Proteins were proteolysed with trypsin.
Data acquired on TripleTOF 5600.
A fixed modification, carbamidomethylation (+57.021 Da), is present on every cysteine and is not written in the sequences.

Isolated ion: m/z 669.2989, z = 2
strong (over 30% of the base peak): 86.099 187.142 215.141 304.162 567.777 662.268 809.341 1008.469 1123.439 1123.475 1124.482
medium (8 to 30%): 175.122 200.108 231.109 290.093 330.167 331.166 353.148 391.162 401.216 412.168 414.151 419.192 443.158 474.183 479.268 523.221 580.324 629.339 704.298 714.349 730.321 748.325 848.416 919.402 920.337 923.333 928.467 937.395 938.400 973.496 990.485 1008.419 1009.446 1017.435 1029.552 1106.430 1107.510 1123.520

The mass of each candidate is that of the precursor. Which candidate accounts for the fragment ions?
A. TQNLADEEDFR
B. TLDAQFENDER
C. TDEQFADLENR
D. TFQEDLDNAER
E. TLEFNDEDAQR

Best fit: B

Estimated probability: 99%
Ions assigned: 86.099: Imm-L/I; 187.142: a2; 215.141: b2; 304.162: y2; 330.167: b3; 391.162: int. FEN; 419.192: y3; 662.268: y5; 809.341: y6; 919.402: b8; 937.395: y7; 1008.419: y8; 1017.435: b9-NH3; 1106.430: y9-NH3; 1123.475: y9